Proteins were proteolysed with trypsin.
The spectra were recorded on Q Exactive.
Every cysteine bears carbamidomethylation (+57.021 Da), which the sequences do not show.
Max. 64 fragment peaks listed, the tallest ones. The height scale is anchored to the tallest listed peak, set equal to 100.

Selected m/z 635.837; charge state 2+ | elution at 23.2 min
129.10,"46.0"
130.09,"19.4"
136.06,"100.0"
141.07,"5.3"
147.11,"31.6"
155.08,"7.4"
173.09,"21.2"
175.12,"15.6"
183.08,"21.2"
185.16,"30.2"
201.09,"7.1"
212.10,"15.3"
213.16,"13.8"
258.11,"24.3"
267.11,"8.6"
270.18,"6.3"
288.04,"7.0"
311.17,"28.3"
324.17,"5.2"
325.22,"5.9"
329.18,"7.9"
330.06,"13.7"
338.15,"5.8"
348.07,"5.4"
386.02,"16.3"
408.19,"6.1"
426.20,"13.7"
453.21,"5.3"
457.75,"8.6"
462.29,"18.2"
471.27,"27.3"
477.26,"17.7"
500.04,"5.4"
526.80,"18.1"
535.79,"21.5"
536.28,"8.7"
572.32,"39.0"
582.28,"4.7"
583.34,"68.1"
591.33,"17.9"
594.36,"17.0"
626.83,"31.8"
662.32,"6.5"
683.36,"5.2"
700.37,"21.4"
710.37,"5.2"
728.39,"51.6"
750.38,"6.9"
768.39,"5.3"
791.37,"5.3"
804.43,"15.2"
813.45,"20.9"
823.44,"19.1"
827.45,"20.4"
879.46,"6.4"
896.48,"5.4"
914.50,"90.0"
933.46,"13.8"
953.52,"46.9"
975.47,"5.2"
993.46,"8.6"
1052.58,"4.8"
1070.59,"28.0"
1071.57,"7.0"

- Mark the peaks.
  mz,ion
147.11,y_1+
462.29,y_4+
591.33,y_5+
728.39,y_6+
827.45,y_7+
914.50,y_8+
457.75,y_8++
1070.59,y_10+
535.79,y_10++
201.09,b_2+
258.11,b_3+
129.10,y_1-H2O+
130.09,y_1-NH3+
710.37,y_6-H2O+
896.48,y_8-H2O+
1052.58,y_10-H2O+
526.80,y_10-H2O++
183.08,b_2-H2O+
426.20,b_5-H2O+
662.32,b_7-H2O+
791.37,b_8-H2O+
993.46,b_10-H2O+
173.09,a_2+
626.83,precursor-H2O++
267.11,internal HE
324.17,internal SVH
453.21,internal SVHE

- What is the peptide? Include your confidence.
  1. EAGVSVHETTLK [very high, 99%]

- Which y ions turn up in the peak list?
  y1, y4, y5, y6, y7, y8 and y10.

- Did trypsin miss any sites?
  Count: 0.

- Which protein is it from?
  Probable branched-chain-amino-acid aminotransferase (BruAb2_0559, Q578F8), residues 224 to 235.

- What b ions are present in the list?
  b2 and b3.